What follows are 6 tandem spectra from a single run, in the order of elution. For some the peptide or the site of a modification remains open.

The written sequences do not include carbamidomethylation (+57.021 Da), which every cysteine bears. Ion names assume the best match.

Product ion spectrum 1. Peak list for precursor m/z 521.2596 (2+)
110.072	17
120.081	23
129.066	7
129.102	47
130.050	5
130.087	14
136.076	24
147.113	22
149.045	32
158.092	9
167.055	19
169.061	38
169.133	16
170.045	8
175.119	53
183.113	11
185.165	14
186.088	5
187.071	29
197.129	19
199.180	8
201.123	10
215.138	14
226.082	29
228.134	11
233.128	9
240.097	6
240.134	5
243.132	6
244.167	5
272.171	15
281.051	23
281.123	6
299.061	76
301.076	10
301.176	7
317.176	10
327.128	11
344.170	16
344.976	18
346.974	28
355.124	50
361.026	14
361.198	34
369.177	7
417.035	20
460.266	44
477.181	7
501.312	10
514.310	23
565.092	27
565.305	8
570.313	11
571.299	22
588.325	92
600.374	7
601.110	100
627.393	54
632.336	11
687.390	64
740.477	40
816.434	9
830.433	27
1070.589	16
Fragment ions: nothing assigned
Shortlist: unknown

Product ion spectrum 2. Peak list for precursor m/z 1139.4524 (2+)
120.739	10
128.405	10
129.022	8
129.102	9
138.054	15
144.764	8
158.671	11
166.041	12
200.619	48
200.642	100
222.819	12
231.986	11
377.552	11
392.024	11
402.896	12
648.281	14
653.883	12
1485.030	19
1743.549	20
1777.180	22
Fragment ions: nothing assigned
Shortlist: unidentified

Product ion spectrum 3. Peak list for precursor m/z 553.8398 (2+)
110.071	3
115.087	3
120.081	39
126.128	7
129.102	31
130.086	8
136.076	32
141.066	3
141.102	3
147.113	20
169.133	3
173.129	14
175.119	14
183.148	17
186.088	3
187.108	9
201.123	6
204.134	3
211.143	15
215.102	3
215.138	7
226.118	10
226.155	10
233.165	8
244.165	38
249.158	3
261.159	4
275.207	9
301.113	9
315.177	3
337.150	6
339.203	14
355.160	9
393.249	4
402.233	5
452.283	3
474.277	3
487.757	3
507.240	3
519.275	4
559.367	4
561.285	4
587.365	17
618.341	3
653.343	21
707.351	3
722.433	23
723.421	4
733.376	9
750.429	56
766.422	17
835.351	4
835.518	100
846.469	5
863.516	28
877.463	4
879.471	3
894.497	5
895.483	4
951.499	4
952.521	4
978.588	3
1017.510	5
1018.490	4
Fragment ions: 147.113 = y1 +K; 244.165 = y2 +P; 474.277 = b4; 587.365 = b5 +L; 750.429 = b6 +Y; 863.516 = b7 +I; 129.102 = y1-H2O; 130.086 = y1-NH3; 226.155 = y2-H2O; 559.367 = a5; 722.433 = a6; 835.518 = a7; 120.081 = F immonium; 136.076 = Y immonium
Shortlist: {"RLGFLYIPK": "probable, 85%", "other": "unlikely, 15%"}

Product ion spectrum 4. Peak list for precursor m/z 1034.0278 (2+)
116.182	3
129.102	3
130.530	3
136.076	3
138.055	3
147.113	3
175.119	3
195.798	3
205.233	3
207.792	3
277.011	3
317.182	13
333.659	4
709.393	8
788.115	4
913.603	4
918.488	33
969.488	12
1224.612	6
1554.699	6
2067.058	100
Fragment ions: nothing assigned
Shortlist: no peptide assigned

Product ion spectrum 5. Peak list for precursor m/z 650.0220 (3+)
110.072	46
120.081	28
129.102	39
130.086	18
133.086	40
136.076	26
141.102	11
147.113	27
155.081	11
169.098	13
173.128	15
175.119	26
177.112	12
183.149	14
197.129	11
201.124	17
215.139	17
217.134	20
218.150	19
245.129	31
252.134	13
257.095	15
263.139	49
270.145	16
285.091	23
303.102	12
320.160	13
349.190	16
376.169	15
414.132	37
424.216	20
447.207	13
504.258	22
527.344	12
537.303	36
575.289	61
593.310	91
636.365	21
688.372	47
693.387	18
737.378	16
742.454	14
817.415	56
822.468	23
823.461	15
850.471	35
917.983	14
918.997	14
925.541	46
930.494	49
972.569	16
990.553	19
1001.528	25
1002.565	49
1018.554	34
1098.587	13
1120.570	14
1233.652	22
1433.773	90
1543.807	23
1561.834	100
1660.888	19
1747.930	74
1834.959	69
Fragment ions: nothing assigned
Shortlist: unknown

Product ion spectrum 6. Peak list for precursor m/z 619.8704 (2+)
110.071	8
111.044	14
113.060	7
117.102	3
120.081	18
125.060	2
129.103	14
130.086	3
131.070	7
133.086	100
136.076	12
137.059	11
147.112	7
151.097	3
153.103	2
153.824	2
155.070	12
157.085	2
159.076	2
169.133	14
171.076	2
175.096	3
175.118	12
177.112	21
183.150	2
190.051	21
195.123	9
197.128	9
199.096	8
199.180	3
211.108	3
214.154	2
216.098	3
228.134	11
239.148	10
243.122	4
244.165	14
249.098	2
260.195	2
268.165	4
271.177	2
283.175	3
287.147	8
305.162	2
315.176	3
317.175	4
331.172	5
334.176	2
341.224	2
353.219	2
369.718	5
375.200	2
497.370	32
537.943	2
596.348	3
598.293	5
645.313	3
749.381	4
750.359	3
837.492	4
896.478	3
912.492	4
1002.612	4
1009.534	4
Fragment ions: nothing assigned
Shortlist: unknown

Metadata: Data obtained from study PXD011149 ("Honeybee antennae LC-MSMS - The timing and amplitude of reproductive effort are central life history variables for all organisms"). Taxonomy: Apis mellifera. Digestion: trypsin. Spectrometer: Q Exactive.